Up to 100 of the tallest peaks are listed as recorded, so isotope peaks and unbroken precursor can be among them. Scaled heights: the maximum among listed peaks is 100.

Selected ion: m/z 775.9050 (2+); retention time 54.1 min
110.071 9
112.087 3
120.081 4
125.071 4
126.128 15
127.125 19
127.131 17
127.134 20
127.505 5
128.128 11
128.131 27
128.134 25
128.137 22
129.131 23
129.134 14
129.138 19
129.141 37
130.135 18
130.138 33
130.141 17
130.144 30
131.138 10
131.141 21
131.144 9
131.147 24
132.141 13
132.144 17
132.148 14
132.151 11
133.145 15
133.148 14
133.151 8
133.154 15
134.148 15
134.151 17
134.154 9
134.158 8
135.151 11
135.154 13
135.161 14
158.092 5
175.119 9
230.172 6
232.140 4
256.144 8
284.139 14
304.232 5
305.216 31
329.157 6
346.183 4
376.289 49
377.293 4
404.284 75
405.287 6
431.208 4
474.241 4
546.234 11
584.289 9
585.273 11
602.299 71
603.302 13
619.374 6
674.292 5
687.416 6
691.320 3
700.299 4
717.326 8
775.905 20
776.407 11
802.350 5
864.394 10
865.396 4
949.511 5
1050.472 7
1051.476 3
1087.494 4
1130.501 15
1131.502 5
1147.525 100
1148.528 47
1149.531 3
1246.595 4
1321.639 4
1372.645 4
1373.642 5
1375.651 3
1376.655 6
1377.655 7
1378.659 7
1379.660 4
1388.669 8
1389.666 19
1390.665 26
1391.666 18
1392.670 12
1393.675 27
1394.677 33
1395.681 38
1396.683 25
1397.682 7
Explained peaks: 112.09: R-17 immonium, 120.08: F immonium, 126.13: tag reporter, 127.13: tag reporter, 127.13: tag reporter, 127.13: tag reporter, 128.13: tag reporter, 128.13: tag reporter, 128.13: tag reporter, 128.14: tag reporter, 129.13: tag reporter, 129.13: tag reporter, 129.14: tag reporter, 129.14: tag reporter, 130.14: tag reporter, 130.14: tag reporter, 130.14: tag reporter, 130.14: tag reporter, 131.14: tag reporter, 131.14: tag reporter, 131.14: tag reporter, 131.15: tag reporter, 132.14: tag reporter, 132.14: tag reporter, 132.15: tag reporter, 132.15: tag reporter, 133.15: tag reporter, 133.15: tag reporter, 133.15: tag reporter, 133.15: tag reporter, 134.15: tag reporter, 134.15: tag reporter, 134.15: tag reporter, 134.16: tag reporter, 135.15: tag reporter, 135.15: tag reporter, 135.16: tag reporter, 158.09: y1-17, 175.12: y1, 232.14: y2, 256.14: internal-PW-28, 284.14: internal-PW, 305.22: tag ion, 329.16: y3-17, 346.18: y3, 376.29: a1, 377.29: a1 iso1, 404.28: b1, 405.29: b1 iso1, 431.21: internal-PWF, 474.24: y4, 546.23: internal-PWFD, 585.27: y5-17, 602.30: y5, 603.30: y5 iso1, 674.29: internal-PWFDQ, 687.42: b3, 700.30: y6-17, 717.33: y6, 775.91: precursor(2+), 776.41: precursor(2+) iso1, 802.35: internal-PWFDQQ, 864.39: y7, 865.40: y7 iso1, 949.51: b5, 1050.47: y8, 1051.48: y8 iso1, 1130.50: y9-17, 1131.50: y9-17 iso1, 1147.53: y9, 1148.53: y9 iso1, 1149.53: y9 iso2
Candidate peptides: {"[TMTpro]-VPWFDQQNGR": "99%"}
Calculated mass: 1549.7962 Da
Precursor mass error: -0.5 ppm
Bond coverage: 9 of 9
Protein: Histone H1.10 (H1-10, Q92522)
Location: 77-86

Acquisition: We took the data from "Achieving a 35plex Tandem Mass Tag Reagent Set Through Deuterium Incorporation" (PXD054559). The sample comes from Homo sapiens. Conditions of this sample: material: cells. Protein digestion was performed with trypsin. Fragment ions were generated by HCD.